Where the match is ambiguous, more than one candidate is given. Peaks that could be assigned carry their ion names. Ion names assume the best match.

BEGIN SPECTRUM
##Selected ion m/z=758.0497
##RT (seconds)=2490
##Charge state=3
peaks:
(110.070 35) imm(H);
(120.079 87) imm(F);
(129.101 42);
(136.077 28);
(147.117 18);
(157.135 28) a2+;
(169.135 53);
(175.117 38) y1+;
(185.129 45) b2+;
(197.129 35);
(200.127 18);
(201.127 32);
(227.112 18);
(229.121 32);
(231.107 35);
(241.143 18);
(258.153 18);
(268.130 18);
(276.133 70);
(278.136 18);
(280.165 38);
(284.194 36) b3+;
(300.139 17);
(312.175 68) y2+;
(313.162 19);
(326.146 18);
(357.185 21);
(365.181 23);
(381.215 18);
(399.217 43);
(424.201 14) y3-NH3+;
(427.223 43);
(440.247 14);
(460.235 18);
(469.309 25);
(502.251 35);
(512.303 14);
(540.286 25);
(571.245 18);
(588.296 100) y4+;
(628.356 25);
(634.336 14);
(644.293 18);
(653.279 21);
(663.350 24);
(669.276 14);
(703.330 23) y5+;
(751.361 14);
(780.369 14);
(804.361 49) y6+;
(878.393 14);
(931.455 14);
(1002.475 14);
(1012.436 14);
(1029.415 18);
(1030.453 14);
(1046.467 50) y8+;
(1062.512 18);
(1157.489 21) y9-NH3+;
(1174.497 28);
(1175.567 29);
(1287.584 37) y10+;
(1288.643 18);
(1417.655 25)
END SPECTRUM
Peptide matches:
#1 ALVFQPVTELQNQTDFEHR	firm
Modified residues: none
Elemental formula: C101H154N28O32
Calculated monoisotopic mass: 2271.1284 Da
Precursor mass error: -0.5 ppm
Backbone bonds with an ion: 9 of 18
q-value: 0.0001
Source protein: ATP-dependent 6-phosphofructokinase, muscle type (PFKM, P00511)
Species: Oryctolagus cuniculus
Measured neutral mass: 2271.127 Da

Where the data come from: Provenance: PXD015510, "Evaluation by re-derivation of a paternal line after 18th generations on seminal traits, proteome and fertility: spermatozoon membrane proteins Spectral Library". The sample material stems from Oryctolagus cuniculus cuniculus. Cleavage enzyme: trypsin. Spectrometer: TripleTOF 5600.